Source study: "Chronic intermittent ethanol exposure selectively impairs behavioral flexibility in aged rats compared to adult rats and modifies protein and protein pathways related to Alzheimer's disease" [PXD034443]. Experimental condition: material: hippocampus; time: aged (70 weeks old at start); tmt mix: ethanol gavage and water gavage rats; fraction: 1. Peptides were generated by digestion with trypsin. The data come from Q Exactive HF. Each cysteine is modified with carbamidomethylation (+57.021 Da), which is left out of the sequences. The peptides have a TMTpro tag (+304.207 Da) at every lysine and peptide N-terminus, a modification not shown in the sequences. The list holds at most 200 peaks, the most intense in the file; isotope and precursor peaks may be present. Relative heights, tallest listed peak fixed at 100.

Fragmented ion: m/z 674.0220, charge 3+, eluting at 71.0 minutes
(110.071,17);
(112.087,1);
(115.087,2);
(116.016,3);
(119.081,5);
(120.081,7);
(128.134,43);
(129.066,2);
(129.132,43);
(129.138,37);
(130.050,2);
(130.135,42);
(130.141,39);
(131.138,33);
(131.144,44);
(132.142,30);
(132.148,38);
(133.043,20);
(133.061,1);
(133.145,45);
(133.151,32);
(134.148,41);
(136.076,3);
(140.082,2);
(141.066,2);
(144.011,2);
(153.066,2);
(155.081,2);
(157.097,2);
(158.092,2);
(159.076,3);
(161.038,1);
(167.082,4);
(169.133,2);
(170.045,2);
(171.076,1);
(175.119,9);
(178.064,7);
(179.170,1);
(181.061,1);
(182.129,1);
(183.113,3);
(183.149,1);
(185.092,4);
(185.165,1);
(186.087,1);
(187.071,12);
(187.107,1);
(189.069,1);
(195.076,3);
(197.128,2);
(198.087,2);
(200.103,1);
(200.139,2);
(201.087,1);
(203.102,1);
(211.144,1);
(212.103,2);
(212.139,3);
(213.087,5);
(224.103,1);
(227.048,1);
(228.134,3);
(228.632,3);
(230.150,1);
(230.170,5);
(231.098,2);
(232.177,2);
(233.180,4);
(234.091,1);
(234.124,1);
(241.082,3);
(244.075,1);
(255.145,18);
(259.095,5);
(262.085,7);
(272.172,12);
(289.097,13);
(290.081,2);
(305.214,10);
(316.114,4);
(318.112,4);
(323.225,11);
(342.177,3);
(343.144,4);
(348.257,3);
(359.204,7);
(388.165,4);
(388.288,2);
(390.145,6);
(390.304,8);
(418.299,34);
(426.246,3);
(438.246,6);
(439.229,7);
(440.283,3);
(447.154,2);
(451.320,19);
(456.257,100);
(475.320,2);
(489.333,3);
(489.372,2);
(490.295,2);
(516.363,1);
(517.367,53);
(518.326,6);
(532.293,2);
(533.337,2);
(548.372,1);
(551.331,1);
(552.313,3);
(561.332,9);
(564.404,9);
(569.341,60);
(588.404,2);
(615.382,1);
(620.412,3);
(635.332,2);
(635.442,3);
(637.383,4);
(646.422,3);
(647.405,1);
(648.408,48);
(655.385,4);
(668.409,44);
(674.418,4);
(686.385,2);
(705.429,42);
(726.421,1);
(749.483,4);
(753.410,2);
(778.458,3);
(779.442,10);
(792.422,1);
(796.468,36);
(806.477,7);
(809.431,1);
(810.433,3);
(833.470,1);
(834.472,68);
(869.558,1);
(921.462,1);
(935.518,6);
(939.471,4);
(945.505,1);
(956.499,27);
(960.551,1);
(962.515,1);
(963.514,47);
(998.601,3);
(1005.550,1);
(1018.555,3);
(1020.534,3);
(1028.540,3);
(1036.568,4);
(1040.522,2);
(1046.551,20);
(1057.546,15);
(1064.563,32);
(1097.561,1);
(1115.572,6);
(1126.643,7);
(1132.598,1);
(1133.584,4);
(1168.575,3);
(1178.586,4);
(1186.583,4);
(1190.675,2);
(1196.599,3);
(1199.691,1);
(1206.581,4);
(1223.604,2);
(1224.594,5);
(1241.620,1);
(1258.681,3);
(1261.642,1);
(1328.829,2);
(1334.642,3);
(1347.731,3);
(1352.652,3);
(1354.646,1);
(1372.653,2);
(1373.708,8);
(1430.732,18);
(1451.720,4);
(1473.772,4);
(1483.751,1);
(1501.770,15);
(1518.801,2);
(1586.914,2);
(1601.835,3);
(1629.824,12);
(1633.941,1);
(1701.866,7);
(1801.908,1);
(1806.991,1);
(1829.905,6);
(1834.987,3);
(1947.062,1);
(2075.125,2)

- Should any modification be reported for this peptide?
  The answer is no.

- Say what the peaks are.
  y1: 175.119
y2: 272.172
y3: 359.204
y4: 456.257
y4++: 228.632
y5: 569.341
y6: 668.409
y7: 796.468
y8: 956.499
y9: 1057.546
y10: 1186.583
y12: 1372.653
b1: 418.299
b2: 517.367
b3: 648.408
b4: 705.429
b5: 834.472
b6: 963.514
b7: 1064.563
b8: 1224.594
b9: 1352.652
b10: 1451.720
y1-NH3: 158.092
y2-NH3: 255.145
y3-NH3: 342.177
y4-H2O: 438.246
y4-NH3: 439.229
y5-H2O: 551.331
y5-NH3: 552.313
y7-H2O: 778.458
y7-NH3: 779.442
y8-NH3: 939.471
y9-NH3: 1040.522
y10-H2O: 1168.575
y12-H2O: 1354.646
b6-H2O: 945.505
b7-H2O: 1046.551
b8-H2O: 1206.581
b9-H2O: 1334.642
a1: 390.304
a2: 489.372
a3: 620.412
a5: 806.477
a6: 935.518
a7: 1036.568
a8: 1196.599
internal PS-CO: 157.097
internal GE-CO: 159.076
internal PS-H2O: 167.082
internal LP-CO: 183.149
internal PS: 185.092
internal GE: 187.071
internal MG: 189.069
internal QV-CO: 200.139
internal ET-CO: 203.102
internal LP: 211.144
internal ET-H2O: 213.087
internal QV: 228.134
internal ET: 231.098
internal TC-CO: 234.091
internal EE-H2O: 241.082
internal TC-H2O: 244.075
internal EE: 259.095
internal TC: 262.085
internal CQ: 289.097
internal GEE: 316.114
internal MGE: 318.112
internal CQV: 388.165
internal TCQ: 390.145
internal MGEE: 447.154
R-NH3 immonium: 112.087
C(cam) immonium: 133.043
whole tag: 305.214
reporter ion: 128.134
reporter ion: 129.132
reporter ion: 129.138
reporter ion: 130.135
reporter ion: 130.141
reporter ion: 131.138
reporter ion: 131.144
reporter ion: 132.142
reporter ion: 132.148
reporter ion: 133.145
reporter ion: 133.151
reporter ion: 134.148

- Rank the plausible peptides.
  IVMGEETCQVLPSPR (prob. 0.99)

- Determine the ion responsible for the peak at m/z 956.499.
  m/z 956.499 is labelled y8, which refers to the last 8 residues (CQVLPSPR), charge 1+.

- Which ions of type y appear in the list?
  y1, y2, y3, y4, y5, y6, y7, y8, y9, y10 and y12.

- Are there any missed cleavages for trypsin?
  No missed cleavages.

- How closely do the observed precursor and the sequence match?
  The computed m/z is 674.0224; the error is therefore -0.6 ppm.